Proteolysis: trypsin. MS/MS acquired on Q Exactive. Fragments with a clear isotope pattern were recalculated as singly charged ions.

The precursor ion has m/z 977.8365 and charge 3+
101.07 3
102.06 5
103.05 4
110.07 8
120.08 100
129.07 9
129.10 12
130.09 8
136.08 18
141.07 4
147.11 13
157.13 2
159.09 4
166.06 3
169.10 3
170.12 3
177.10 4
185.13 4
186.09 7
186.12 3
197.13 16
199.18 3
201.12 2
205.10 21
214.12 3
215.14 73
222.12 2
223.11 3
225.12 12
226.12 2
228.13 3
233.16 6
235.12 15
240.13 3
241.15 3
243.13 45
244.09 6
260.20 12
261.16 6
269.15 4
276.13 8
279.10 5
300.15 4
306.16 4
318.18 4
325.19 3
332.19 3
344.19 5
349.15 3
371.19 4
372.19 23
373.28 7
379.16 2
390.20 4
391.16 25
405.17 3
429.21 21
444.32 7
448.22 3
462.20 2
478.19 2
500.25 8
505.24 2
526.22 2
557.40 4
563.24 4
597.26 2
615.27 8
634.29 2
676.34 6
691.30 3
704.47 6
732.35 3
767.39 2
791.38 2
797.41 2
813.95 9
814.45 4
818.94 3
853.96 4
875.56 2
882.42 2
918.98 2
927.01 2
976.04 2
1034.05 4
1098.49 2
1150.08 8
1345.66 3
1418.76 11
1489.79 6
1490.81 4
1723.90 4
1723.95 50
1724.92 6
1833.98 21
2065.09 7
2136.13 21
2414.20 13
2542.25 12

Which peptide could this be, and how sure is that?
ELFGADYANVQPHAGSQANSAVFLALLK, 99%

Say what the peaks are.
mz,ion
120.08,Imm-F
215.14,a2
1723.95,y17
243.13,b2
391.16,internal FGAD
372.19,b3-H2O
429.21,b4-H2O
2136.13,y21
1833.98,y18-H2O
205.10,internal FG
136.08,Imm-Y
235.12,internal PH
2414.20,y23
147.11,y1
260.20,y2
129.10,y1-H2O
225.12,b2-H2O
813.95,y16 2+
129.07,internal GA
110.07,Imm-H
276.13,internal FGA
130.09,y1-NH3
500.25,b5-H2O
615.27,b6-H2O
186.09,internal AN
373.28,y3
444.32,y4
2065.09,y20
233.16,internal LF-CO
704.47,y6
244.09,internal GAD
261.16,internal LF
279.10,internal DY
102.06,a1
177.10,internal FG-CO
853.96,y17-NH3 2+
390.20,b3
318.18,internal LFG
557.40,y5
185.13,internal LA
306.16,internal PHA
332.19,internal FLA
101.07,Imm-Q
228.13,internal VQ
325.19,internal VQP
349.15,internal YAN
186.12,internal NV-CO
214.12,internal NV
157.13,internal LA-CO
226.12,internal QP
976.04,y19 2+

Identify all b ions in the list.
b2 and b3.

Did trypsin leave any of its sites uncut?
No missed sites.

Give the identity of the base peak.
m/z 120.08 corresponds to Imm-F, i.e. the immonium ion of phenylalanine.